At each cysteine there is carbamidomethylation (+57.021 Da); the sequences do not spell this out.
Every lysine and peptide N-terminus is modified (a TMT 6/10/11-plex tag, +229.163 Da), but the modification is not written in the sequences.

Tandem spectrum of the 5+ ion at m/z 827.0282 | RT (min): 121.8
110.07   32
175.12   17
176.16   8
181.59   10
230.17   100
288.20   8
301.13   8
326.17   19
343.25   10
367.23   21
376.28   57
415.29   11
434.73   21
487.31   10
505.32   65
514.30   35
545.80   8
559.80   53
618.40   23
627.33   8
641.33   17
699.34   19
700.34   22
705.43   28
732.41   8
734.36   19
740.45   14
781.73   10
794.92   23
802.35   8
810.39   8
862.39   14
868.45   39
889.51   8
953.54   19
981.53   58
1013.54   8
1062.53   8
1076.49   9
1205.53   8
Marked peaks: 376.28 y1+ +K; 505.32 y2+ +E; 618.40 y3+ +L; 705.43 y4+ +S; 367.23 b1+ +H; 514.30 b2+ +F; 868.45 b6+; 434.73 b6++; 981.53 b7+ +I; 559.80 b8++ +H; 641.33 b9++ +Y; 734.36 b11++ +AD; 781.73 b18+++; 487.31 y2-H2O+; 953.54 a7+; 301.13 internal-HY; 326.17 internal-PLD; 415.29 internal-GK; 110.07 Imm-H; 230.17 whole tag
Peptide matches:
1) HFPEAGIHYADSTTGDGKPLDVQLSGNCSLEK: 0.90
Calculated monoisotopic mass: 4130.0987 Da | Precursor mass error: +1.4 ppm | Matched intensity: 74% | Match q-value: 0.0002

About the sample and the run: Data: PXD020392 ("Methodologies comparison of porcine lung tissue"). The sample was prepared from Sus scrofa domesticus. Experimental condition: material: lung tissue; tmt mix: control and hydrogen sulfide inhalation lung samples; fraction: fraction 4. Protease for the digest: trypsin. Instrument: Orbitrap Fusion Lumos; fragmentation: HCD.